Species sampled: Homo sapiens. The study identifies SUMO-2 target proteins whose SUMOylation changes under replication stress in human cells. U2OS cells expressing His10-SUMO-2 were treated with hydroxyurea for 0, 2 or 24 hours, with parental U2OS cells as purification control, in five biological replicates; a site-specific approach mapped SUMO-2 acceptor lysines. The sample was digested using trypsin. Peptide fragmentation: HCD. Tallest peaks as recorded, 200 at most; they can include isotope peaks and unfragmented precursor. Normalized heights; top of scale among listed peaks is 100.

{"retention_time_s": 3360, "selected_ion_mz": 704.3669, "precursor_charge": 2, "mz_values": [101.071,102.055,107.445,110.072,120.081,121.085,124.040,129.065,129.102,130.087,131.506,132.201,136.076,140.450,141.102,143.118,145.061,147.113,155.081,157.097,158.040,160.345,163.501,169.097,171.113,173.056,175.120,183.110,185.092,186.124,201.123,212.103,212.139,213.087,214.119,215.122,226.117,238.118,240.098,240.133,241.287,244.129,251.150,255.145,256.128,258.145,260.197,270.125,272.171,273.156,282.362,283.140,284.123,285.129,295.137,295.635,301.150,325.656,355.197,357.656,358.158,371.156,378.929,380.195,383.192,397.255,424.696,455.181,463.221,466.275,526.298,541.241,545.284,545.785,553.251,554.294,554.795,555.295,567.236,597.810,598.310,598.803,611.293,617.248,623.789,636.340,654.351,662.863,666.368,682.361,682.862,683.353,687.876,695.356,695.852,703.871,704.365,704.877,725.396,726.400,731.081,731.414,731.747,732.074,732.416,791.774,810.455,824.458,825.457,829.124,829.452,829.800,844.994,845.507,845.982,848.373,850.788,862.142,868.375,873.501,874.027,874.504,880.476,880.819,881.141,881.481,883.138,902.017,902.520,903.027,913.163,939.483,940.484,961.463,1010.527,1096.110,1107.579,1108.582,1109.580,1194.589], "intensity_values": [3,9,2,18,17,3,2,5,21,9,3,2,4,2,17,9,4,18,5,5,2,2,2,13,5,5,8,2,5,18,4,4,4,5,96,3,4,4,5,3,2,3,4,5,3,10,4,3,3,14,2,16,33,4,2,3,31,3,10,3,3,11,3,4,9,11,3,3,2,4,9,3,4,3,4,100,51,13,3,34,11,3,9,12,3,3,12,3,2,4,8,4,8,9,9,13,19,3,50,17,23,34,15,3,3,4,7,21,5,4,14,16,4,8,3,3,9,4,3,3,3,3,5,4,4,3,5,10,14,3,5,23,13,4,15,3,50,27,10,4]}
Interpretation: (+43.01)-GLSPADVAQEHLK (almost certain, 99%)
Monoisotopic mass: 1406.7154 Da; Precursor mass error: +2.7 ppm; Residues the ladder does not order: G1-L2
Peak labels:
y10²⁺	554.294
b2	214.119
y10²⁺+i	554.795
y6	725.396
y10	1107.579
y11²⁺	597.810
int PAD	284.123
b3	301.150
y10+i	1108.582
y8	939.483
y7	824.458
y1-H2O	129.102
prec²⁺	704.365
a2	186.124
immonium H	110.072
y1	147.113
int PA-CO	141.102
y6+i	726.400
b3-H2O	283.140
y9	1010.527
a3	273.156
int PA	169.097
y8+i	940.484
y10²⁺+2i	555.295
y5	654.351
int SPAD	371.156
y11²⁺+i	598.310
y3	397.255
y10+2i	1109.580
prec-NH3²⁺	695.852
y1-NH3	130.087
immonium E	102.055
int VA-CO	143.118
int PADV	383.192
prec-H2O²⁺	695.356
y4	526.298
y7+i	825.457
int SP-CO	157.097
int SP	185.092
int VA	171.113
y2	260.197
int LS	201.123
int PAD+i	285.129
b4-H2O	380.195
int SPA-H2O	238.118
int HL	251.150
y10-H2O²⁺	545.284
y10-H2O²⁺+i	545.785
b2+i	215.122
int SPA	256.128
y5-H2O	636.340
immonium Q	101.071